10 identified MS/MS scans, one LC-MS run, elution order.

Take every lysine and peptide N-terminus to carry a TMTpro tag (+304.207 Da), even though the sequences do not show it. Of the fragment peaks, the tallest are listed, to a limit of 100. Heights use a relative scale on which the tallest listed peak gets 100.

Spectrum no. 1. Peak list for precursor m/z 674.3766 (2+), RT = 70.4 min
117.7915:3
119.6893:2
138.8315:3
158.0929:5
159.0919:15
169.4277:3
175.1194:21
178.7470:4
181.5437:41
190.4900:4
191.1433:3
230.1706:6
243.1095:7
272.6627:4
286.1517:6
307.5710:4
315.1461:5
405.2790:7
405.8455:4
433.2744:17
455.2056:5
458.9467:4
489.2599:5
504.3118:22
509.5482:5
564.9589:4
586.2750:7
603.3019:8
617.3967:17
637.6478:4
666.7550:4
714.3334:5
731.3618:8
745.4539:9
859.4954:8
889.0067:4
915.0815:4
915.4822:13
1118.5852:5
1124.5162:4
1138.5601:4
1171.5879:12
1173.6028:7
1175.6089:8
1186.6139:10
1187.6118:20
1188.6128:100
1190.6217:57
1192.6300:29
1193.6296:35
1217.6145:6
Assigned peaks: {"y1+": 175.1194, "y3+": 489.2599, "y4+": 603.3019, "y5+": 731.3618, "y7+": 915.4822, "b1+": 433.2744, "b2+": 504.3118, "b3+": 617.3967, "b4+": 745.4539, "b5+": 859.4954, "y1-NH3+": 158.0929, "y2-NH3+": 286.1517, "y4-NH3+": 586.2750, "y5-NH3+": 714.3334, "a1+": 405.2790, "imm(W)": 159.0919}
Rank 1: QAIQNWQR
Confidence: high
Chemical formula: C53[13C]7H95N17[15N]2O16
Monoisotopic mass: 1346.7380 Da
Intensity explained: 29%
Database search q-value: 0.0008
Observed mass: 1346.739 Da

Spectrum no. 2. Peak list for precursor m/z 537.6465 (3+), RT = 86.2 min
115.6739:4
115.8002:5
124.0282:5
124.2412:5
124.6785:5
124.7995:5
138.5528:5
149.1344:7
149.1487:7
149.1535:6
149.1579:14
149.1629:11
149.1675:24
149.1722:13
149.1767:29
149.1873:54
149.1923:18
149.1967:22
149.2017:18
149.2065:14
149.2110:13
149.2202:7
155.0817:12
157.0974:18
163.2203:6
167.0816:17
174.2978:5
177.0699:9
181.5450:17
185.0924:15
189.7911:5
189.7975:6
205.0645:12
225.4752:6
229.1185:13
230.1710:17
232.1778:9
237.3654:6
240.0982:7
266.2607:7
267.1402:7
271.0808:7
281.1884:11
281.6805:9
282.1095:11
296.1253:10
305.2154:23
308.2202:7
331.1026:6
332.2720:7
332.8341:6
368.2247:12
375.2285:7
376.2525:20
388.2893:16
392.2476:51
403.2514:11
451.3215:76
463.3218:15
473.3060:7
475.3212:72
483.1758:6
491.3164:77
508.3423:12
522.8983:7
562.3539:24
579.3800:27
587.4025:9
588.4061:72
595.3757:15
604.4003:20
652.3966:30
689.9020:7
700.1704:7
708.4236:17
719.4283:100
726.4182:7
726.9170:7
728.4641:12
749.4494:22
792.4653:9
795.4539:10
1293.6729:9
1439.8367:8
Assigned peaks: {"y1+": 451.3215, "y2+": 579.3800, "y3+": 708.4236, "y4+": 795.4539, "b1+": 392.2476, "b2+": 491.3164, "b3+": 604.4003, "b4+": 719.4283, "y2-NH3+": 562.3539, "y2-NH3++": 281.6805, "b2-H2O+": 473.3060, "a2+": 463.3218, "tag ion": 305.2154}
Rank 1: SVIDPSEQK
Confidence: high
Chemical formula: C58[13C]14H121N13[15N]4O23
Monoisotopic mass: 1609.9172 Da
Intensity explained: 33%
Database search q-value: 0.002
Observed mass: 1609.918 Da

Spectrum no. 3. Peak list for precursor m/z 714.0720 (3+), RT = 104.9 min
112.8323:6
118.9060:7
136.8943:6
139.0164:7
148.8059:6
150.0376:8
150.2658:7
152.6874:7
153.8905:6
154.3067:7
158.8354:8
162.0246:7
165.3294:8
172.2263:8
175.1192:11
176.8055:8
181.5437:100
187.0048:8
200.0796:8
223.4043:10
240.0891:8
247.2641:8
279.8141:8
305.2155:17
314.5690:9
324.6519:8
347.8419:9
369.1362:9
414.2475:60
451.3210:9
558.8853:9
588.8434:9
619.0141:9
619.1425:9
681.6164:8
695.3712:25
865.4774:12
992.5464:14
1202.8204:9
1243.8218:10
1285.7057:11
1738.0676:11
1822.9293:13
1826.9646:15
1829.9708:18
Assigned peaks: {"y1+": 175.1192, "y4+": 414.2475, "y8++": 588.8434, "b3+": 695.3712, "b5+": 865.4774, "tag ion": 305.2155}
Rank 1: FQDLGVKNSEPAAR
Confidence: fairly high
Chemical formula: C82[13C]14H156N22[15N]4O28
Monoisotopic mass: 2139.1933 Da
Intensity explained: 23%
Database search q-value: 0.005
Observed mass: 2139.194 Da

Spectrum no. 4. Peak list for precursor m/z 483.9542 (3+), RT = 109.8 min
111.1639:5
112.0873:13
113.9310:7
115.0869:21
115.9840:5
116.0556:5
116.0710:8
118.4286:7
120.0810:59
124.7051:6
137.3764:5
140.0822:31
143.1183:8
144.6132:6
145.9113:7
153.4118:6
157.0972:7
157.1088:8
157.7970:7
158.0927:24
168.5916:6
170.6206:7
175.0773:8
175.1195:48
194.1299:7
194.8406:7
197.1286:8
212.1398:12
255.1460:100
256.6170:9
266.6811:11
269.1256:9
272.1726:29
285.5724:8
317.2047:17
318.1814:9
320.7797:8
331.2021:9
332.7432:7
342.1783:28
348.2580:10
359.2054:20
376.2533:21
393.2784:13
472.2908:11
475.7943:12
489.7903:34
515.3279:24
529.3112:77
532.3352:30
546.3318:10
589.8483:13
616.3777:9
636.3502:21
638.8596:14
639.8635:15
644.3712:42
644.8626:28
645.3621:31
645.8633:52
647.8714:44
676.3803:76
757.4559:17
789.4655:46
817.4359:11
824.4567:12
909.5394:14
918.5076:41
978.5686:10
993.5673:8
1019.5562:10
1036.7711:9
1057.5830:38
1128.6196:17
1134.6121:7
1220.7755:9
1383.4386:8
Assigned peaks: {"y1+": 175.1195, "y2+": 272.1726, "y3+": 359.2054, "y4+": 472.2908, "y5+": 529.3112, "y6+": 676.3803, "y7+": 789.4655, "y8+": 918.5076, "b1+": 376.2533, "b2++": 266.6811, "b3++": 331.2021, "b6+": 978.5686, "b6++": 489.7903, "b7++": 546.3318, "b8++": 589.8483, "y1-H2O+": 157.1088, "y1-NH3+": 158.0927, "y2-NH3+": 255.1460, "y3-NH3+": 342.1783, "y9-NH3+": 1057.5830, "b2-NH3+": 515.3279, "b3-NH3+": 644.3712, "b4-NH3+": 757.4559, "a1+": 348.2580, "internal LFG": 318.1814, "imm(R-NH3)": 112.0873, "imm(F)": 120.0810}
Rank 1: ARELFGLSPR
Confidence: high
Chemical formula: C59[13C]7H109N17[15N]2O17
Monoisotopic mass: 1448.8424 Da
Intensity explained: 57%
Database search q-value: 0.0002
Observed mass: 1448.841 Da

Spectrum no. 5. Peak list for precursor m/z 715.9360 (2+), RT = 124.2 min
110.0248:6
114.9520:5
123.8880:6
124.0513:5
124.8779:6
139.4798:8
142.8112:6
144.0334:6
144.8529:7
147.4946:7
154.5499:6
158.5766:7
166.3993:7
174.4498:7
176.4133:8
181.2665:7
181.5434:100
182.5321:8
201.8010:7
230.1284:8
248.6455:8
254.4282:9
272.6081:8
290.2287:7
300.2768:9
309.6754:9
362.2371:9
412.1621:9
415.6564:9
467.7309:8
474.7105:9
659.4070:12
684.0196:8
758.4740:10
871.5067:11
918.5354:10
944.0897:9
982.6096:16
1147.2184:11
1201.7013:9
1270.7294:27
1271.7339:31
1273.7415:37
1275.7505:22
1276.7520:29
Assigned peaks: {"y10+": 982.6096, "b1+": 362.2371, "b4+": 659.4070}
Rank 1: GSPLASVAVVAR
Confidence: fairly high
Chemical formula: C57[13C]7H112N16[15N]2O18
Monoisotopic mass: 1429.8578 Da
Intensity explained: 7%
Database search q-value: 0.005
Observed mass: 1429.857 Da

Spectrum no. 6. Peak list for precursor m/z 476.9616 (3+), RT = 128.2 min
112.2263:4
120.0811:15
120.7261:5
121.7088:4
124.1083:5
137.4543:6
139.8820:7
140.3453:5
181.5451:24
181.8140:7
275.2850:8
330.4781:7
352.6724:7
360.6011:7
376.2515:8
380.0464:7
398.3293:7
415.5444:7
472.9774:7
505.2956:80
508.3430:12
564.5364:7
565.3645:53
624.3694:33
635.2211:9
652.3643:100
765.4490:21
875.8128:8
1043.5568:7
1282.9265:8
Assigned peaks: {"y2+": 508.3430, "y3+": 565.3645, "b1+": 376.2515, "b2+": 505.2956, "b3+": 652.3643, "b4+": 765.4490, "a3+": 624.3694, "imm(F)": 120.0811}
Rank 1: AEFIVGGK
Confidence: high
Chemical formula: C54[13C]14H111N11[15N]4O17
Monoisotopic mass: 1427.8633 Da
Intensity explained: 66%
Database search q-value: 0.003
Observed mass: 1427.863 Da

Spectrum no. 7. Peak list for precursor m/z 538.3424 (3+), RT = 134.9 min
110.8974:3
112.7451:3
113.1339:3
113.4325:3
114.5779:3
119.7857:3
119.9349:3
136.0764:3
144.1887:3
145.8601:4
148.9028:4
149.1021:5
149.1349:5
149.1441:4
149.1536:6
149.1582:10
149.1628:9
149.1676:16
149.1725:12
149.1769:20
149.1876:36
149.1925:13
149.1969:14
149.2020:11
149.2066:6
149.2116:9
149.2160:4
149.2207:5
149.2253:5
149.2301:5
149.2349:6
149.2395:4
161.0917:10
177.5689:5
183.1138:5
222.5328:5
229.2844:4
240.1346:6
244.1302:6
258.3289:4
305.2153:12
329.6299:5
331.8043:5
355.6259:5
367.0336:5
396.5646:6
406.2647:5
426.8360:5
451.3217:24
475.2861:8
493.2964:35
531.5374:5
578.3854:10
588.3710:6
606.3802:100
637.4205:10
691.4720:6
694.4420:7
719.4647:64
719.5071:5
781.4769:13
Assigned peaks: {"y1+": 451.3217, "y3+": 637.4205, "y4+": 694.4420, "y5+": 781.4769, "b2+": 493.2964, "b3+": 606.3802, "b4+": 719.4647, "b2-H2O+": 475.2861, "b3-H2O+": 588.3710, "a3+": 578.3854, "a4+": 691.4720, "internal SGV": 244.1302, "tag ion": 305.2153}
Rank 1: STLIISGVSK
Confidence: high
Chemical formula: C60[13C]14H131N13[15N]4O21
Monoisotopic mass: 1612.0057 Da
Intensity explained: 48%
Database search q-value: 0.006
Observed mass: 1612.005 Da

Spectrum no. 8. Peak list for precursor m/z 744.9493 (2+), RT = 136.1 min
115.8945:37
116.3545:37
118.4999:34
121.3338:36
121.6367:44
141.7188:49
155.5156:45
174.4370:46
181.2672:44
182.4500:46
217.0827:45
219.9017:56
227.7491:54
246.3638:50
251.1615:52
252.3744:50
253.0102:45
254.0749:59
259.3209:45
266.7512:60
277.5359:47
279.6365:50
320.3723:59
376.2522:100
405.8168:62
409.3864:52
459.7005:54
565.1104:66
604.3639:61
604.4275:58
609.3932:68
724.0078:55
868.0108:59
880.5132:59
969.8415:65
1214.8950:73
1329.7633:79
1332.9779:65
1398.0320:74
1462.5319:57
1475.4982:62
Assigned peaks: {"y3+": 609.3932, "b1+": 376.2522, "b3+": 604.3639, "b5+": 880.5132}
Rank 1: ALDYIASK
Confidence: fairly high
Chemical formula: C56[13C]14H115N11[15N]4O19
Monoisotopic mass: 1487.8845 Da
Intensity explained: 13%
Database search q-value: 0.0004
Observed mass: 1487.884 Da

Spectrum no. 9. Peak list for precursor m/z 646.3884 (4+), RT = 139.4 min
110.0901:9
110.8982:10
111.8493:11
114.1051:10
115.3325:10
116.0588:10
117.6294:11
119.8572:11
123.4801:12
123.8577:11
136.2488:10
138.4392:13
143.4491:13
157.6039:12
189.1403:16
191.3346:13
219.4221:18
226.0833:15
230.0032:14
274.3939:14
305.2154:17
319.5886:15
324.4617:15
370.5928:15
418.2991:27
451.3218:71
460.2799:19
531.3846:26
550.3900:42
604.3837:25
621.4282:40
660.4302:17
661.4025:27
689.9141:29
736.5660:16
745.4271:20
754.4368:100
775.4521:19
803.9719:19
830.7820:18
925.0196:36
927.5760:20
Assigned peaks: {"y1+": 451.3218, "y2+": 550.3900, "y3+": 621.4282, "b1+": 418.2991, "b2+": 531.3846, "b3+": 660.4302, "b4+": 775.4521, "b5++": 604.3837, "b6++": 661.4025, "b7++": 689.9141, "b8++": 754.4368, "b9++": 803.9719, "b11++": 925.0196, "b8-H2O++": 745.4271, "tag ion": 305.2154}
Rank 1: LLEDKNGEVQNLAVK
Confidence: high
Chemical formula: C96[13C]21H199N23[15N]6O34
Monoisotopic mass: 2581.5261 Da
Intensity explained: 59%
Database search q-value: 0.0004
Observed mass: 2581.524 Da

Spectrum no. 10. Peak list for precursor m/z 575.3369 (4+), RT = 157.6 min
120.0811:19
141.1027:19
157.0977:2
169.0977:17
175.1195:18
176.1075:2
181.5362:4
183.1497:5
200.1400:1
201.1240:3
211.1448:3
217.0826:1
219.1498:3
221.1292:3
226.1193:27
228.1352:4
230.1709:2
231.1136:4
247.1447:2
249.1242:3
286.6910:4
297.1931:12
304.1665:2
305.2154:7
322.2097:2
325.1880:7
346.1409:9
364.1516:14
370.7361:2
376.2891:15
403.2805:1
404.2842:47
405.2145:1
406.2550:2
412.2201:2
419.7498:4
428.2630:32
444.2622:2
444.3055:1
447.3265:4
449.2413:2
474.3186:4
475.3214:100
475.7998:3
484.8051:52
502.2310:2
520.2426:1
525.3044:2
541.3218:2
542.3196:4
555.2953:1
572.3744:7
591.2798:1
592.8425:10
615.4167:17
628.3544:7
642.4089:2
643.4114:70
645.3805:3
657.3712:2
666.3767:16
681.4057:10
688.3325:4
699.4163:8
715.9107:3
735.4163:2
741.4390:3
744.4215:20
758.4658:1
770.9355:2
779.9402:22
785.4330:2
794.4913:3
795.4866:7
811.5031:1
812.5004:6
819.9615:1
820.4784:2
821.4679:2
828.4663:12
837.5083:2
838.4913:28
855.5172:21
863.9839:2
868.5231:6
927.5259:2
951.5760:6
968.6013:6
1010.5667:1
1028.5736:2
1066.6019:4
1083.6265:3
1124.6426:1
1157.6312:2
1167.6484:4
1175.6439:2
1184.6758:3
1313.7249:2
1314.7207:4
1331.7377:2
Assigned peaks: {"y1+": 175.1195, "y3+": 444.3055, "y5+": 645.3805, "y6+": 758.4658, "y7+": 855.5172, "y7++": 428.2630, "y8+": 968.6013, "y8++": 484.8051, "y9+": 1083.6265, "y9++": 542.3196, "y10+": 1184.6758, "y10++": 592.8425, "y11+": 1331.7377, "y11++": 666.3767, "y12++": 715.9107, "y13++": 744.4215, "y14++": 779.9402, "y15++": 828.4663, "y16++": 863.9839, "b1+": 404.2842, "b2+": 475.3214, "b3+": 572.3744, "b4+": 643.4114, "b6+": 811.5031, "b7+": 868.5231, "y4-NH3+": 541.3218, "y5-NH3+": 628.3544, "y6-NH3+": 741.4390, "y7-H2O+": 837.5083, "y7-NH3+": 838.4913, "y7-NH3++": 419.7498, "y8-NH3+": 951.5760, "y8-H2O++": 475.7998, "y9-NH3+": 1066.6019, "y10-NH3+": 1167.6484, "y11-H2O+": 1313.7249, "y11-NH3+": 1314.7207, "y11-H2O++": 657.3712, "y13-H2O++": 735.4163, "y14-H2O++": 770.9355, "y15-NH3++": 819.9615, "a1+": 376.2891, "a2+": 447.3265, "a4+": 615.4167, "internal AP-CO": 141.1027, "internal GV": 157.0977, "internal AP": 169.0977, "internal IP-CO": 183.1497, "internal NI-CO": 200.1400, "internal IS": 201.1240, "internal IP": 211.1448, "internal TD": 217.0826, "internal VF-CO": 219.1498, "internal FT-CO": 221.1292, "internal PAG": 226.1193, "internal NI": 228.1352, "internal FT-H2O": 231.1136, "internal VF": 247.1447, "internal FT": 249.1242, "internal GVF": 304.1665, "internal PAGV": 325.1880, "internal FTD-H2O": 346.1409, "internal FTD": 364.1516, "internal GVFT": 405.2145, "internal PISN": 412.2201, "internal PISNI": 525.3044, "internal PISNIR": 681.4057, "imm(F)": 120.0811, "tag ion": 305.2154}
Rank 1: VAPAPAGVFTDIPISNIRR
Confidence: high
Chemical formula: C98[13C]7H173N27[15N]2O28
Monoisotopic mass: 2297.3180 Da
Intensity explained: 89%
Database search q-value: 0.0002
Observed mass: 2297.318 Da

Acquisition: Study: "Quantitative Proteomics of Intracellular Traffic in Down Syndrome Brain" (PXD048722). Origin (species): Mus musculus. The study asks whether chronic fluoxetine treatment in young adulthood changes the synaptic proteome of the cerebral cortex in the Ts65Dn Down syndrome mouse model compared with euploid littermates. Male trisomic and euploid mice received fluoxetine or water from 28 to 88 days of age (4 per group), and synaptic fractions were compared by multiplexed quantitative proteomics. Cortex synaptic (Triton-insoluble) fraction; urea/thiourea extraction, barocycler trypsin digestion, TMTpro 16plex labelling, high-pH reversed-phase fractionation with concatenation; nanoLC C18 on Orbitrap Eclipse with FAIMS (CV -45/-60/-75), HCD MS2. Proteins were digested with trypsin.